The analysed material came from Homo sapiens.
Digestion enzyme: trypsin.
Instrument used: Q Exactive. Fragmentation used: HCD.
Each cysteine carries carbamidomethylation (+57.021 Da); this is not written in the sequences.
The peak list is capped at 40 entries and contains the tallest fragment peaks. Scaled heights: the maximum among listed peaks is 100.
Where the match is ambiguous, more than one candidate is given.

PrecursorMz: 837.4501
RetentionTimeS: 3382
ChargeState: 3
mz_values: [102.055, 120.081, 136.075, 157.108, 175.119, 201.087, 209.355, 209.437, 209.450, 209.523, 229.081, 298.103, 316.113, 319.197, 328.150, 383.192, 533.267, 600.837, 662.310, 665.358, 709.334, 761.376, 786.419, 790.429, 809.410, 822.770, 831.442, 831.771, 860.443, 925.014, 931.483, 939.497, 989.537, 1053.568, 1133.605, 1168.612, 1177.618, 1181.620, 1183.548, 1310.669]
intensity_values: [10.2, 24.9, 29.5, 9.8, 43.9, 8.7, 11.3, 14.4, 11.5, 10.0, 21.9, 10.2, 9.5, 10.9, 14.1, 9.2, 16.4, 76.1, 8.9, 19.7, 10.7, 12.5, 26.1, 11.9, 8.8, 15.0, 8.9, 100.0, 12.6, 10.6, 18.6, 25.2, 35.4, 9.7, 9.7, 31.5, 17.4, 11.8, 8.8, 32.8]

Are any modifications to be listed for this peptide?
No, none.

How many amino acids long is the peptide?
21 residues.

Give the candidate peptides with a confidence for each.
RNNLLQAELEELRAVVEQTER
Probability correct: 0.99
Other candidates: -

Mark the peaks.
m/z 102.06: imm. E
m/z 157.11: y1-H2O+
m/z 175.12: y1+
m/z 201.09: int(AE)
m/z 533.27: y4+
m/z 600.84: y10++
m/z 662.31: y5+
m/z 665.36: y11++
m/z 761.38: y6+
m/z 786.42: y13++
m/z 790.43: b13++
m/z 831.44: prec-H2O+++
m/z 831.77: prec-NH3+++
m/z 860.44: y7+
m/z 925.01: b16++
m/z 931.48: y8+
m/z 939.50: b8+
m/z 989.54: b17++
m/z 1053.57: b18++
m/z 1168.61: b20++
m/z 1177.62: y20++
m/z 1181.62: b10+
m/z 1310.67: b11+

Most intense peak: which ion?
It is prec-NH3+++ at m/z 831.771: the whole peptide after loss of ammonia.